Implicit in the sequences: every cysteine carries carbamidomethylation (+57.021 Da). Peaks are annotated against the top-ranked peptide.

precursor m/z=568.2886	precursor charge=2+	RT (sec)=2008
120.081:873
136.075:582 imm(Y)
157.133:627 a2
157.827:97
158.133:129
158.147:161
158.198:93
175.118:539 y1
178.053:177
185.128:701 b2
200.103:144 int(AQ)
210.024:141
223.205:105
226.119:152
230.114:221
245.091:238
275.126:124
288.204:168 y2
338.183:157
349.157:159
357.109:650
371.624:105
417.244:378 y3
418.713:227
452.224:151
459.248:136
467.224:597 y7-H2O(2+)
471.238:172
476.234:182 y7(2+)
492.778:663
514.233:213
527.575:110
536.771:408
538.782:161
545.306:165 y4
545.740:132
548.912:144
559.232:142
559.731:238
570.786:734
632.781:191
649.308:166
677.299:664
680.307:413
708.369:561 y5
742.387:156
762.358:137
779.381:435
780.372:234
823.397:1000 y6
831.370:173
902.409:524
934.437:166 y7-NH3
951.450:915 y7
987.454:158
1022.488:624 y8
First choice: IAQDYQELR, 0.99
Precursor error: -3.8 ppm | Share of listed intensity explained: 41% | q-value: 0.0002 | Organism: Synechocystis sp. | Stretches of unproven order: none

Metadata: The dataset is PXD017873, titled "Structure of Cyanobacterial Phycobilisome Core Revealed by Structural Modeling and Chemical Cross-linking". Organism: Synechocystis sp. PCC 6803 substr. GT-S. Sample details: treatment: BS3 chemical cross-linking. Proteins were subjected to digestion with trypsin. Instrument of acquisition: Q Exactive HF.